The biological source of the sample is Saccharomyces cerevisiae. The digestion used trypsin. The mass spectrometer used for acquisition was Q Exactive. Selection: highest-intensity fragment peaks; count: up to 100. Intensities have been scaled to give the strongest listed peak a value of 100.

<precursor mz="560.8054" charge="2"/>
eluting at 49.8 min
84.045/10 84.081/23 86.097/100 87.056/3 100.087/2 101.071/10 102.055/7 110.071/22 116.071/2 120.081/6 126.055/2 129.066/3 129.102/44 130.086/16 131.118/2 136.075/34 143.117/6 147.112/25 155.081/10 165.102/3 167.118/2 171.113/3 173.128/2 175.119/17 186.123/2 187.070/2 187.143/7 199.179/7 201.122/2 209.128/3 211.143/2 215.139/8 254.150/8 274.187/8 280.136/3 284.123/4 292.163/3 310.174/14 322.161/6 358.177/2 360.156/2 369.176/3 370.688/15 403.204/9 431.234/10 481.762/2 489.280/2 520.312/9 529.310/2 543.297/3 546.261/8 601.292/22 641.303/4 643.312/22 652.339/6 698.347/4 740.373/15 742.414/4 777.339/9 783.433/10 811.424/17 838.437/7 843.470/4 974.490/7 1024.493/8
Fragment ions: y1 +K = 147.112 | y2 +Y = 310.174 | y4 +PI = 520.312 | b2 +TI = 215.139 | b5 +DRD = 601.292 | b6 +P = 698.347 | b7 +I = 811.424 | b8 +Y = 974.490 | y1-H2O = 129.102 | y1-NH3 = 130.086 | y2-H2O = 292.163 | a2 = 187.143 | a7 = 783.433 | int PI = 211.143 | imm. K-NH3 = 84.081 | imm. L/I = 86.097 | imm. Y = 136.075
Best hit: TIDRDPIYK, near certain
Modified residues: none
Theoretical neutral mass: 1119.5924 Da
Mass error: +3.4 ppm
Intensity explained: 54%
Cleavages seen: 5 of 8
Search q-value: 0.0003
Taxon: Saccharomyces cerevisiae
Measured neutral mass: 1119.596 Da
Stretches of unproven order: T1-I2, D3-D5